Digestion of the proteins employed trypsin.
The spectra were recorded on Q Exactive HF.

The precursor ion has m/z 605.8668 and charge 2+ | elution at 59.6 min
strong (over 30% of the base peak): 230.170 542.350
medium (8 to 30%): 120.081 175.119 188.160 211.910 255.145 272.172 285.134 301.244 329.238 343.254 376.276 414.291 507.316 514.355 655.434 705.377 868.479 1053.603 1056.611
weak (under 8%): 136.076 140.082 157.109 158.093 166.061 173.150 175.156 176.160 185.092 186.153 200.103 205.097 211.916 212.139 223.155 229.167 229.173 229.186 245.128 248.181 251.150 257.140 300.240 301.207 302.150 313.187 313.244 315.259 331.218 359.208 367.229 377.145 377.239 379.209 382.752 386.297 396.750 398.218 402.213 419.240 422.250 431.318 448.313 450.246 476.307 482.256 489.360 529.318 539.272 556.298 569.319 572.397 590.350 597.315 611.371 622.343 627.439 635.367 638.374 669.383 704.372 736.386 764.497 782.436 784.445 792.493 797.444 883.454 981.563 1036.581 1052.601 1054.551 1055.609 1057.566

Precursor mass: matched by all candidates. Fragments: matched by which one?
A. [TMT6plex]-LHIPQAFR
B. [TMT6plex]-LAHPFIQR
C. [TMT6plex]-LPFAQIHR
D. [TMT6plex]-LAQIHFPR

[TMT6plex]-LAQIHFPR, option D.

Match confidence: very strong
Peak assignments:
* 230.170 = tag ion
* 542.350 = b(3)
* 655.434 = b(4)
* 175.119 = y(1)
* 255.145 = y(2)-NH3
* 272.172 = y(2)
* 120.081 = immonium F
* 343.254 = b(1)
* 414.291 = b(2)
* 514.355 = a(3)
* 868.479 = y(7)
* 627.439 = a(4)
* 315.259 = a(1)
* 792.493 = b(5)
* 158.093 = y(1)-NH3
* 396.750 = b(5)++
* 402.213 = y(3)-NH3
* 419.240 = y(3)
* 764.497 = a(5)
* 556.298 = y(4)
* 450.246 = int(AQIH)
* 669.383 = y(5)
* 539.272 = y(4)-NH3
* 398.218 = int(IHF)
* 379.209 = int(QIH)
* 313.187 = int(AQI)
* 386.297 = a(2)
* 157.109 = y(1)-H2O
* 797.444 = y(6)